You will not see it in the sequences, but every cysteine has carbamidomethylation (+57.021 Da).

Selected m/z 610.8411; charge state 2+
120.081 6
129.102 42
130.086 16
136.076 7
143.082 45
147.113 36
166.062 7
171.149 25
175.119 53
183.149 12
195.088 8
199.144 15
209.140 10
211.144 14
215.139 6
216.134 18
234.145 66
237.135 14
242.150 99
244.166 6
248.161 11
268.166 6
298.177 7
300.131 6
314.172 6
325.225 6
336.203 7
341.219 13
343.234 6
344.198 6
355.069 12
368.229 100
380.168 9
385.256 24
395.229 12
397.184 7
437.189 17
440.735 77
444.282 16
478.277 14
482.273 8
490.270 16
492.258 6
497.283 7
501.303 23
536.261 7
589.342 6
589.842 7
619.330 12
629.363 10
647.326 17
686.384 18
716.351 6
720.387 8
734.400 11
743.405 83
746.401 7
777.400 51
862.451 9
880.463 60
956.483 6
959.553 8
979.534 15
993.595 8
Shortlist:
1. (+43.01)-VVVHGGGAGPISK | 0.99
PTMs: carbamylation on the N-terminus; Molecular formula: C53H89N17O16; Calculated monoisotopic mass: 1219.6673 Da; Error: +0.3 ppm; Bonds covered: 10 of 12; From protein: Isoaspartyl peptidase/L-asparaginase (ASRGL1, Q7L266); Protein positions: 5-17; Species: Homo sapiens; Neutral mass: 1219.668 Da; Order taken from the database: G7-A8, P10-I11
Explained peaks: 242.15 (b2), 743.41 (y9), 440.74 (y10²⁺), 234.15 (y2), 880.46 (y10), 777.40 (b9), 143.08 (b1), 129.10 (y1-H2O), 147.11 (y1), 171.15 (int(VV-CO)), 501.30 (y5), 216.13 (y2-H2O), 686.38 (y8), 130.09 (y1-NH3), 490.27 (y11²⁺), 444.28 (y4), 199.14 (int(VV)), 979.53 (y11), 211.14 (int(PI)), 478.28 (b4), 237.14 (int(VH)), 341.22 (b3), 183.15 (int(PI-CO)), 629.36 (y7), 209.14 (int(VH-CO)), 862.45 (y10-H2O), 195.09 (int(HG)), 336.20 (int(VVH)), 298.18 (int(PIS)), 268.17 (int(GPI))

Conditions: The sample under study is from Homo sapiens. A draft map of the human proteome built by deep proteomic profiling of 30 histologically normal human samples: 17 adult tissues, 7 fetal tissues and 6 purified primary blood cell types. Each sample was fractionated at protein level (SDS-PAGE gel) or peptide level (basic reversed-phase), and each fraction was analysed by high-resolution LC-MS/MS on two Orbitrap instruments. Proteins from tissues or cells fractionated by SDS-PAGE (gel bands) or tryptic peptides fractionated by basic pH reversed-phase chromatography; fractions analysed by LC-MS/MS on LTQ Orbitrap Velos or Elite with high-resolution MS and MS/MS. Sample details: clinical group: histologically normal; time: adult; material: monocytes; extract: basic reversed-phase peptide fractionation; method: basic reversed-phase fractionation, LTQ Orbitrap Elite; fraction: 05. Fragmentation: HCD.